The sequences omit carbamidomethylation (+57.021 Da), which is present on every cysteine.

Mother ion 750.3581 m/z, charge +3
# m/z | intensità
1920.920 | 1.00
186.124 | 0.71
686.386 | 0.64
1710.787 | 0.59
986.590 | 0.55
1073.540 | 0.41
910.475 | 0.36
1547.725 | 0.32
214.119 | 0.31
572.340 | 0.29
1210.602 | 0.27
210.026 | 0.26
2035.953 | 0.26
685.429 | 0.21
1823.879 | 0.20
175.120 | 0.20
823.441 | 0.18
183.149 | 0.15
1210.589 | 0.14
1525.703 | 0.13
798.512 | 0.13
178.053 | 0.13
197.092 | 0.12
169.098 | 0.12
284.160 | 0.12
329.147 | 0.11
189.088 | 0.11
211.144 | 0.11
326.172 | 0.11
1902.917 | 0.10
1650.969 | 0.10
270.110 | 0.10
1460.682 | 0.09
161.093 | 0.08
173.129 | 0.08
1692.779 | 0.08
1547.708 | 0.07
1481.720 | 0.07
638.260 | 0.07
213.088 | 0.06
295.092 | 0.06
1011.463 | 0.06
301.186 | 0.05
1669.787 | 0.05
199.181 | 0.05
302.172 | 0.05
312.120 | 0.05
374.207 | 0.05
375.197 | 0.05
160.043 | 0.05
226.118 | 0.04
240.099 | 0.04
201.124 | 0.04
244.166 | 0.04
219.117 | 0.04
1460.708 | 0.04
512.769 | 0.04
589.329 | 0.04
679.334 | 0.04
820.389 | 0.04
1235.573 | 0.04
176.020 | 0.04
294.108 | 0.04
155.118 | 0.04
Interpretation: NVDPLYSSYHYSHPTLAER (0.99)
Elemental formula: C101H145N27O32 | Calculated mass: 2248.0549 Da | Bonds covered: 14 of 18 | From protein: CAAX prenyl protease 1 (STE24, P47154) | Position in protein: 422-440 | Protein's organism: Saccharomyces cerevisiae | Cleavage: one end was not made by the enzyme | Stretches of unproven order: N1-V2, S8-Y9, T15-L16, A17-E18
Fragment annotation: 175.120 [y1], 183.149 [PL-CO internal], 186.124 [a2], 197.092 [b2-NH3], 211.144 [PL internal], 213.088 [DP internal], 214.119 [b2], 312.120 [b3-NH3], 326.172 [DPL internal], 329.147 [b3], 374.207 [PLY internal], 375.197 [y3], 589.329 [y5], 686.386 [y6], 823.441 [y7], 910.475 [y8], 1073.540 [y9], 1210.602 [y10], 1460.682 [y12], 1547.725 [y13], 1692.779 [y14-H2O], 1710.787 [y14], 1823.879 [y15], 1902.917 [y16-H2O], 1920.920 [y16], 2035.953 [y17]

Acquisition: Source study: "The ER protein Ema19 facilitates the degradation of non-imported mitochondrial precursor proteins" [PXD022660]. Species listed for the study: Chlamydomonas reinhardtii and Saccharomyces cerevisiae. Sample conditions: material: cell lysate; medium: full medium with 2% glucose; extract: GFP-Trap co-immunoprecipitation, on-bead tryptic digest. Protease: trypsin. Instrument = Q Exactive HF. Processing: isotope clusters collapsed and converted to charge 1; other peaks left as measured.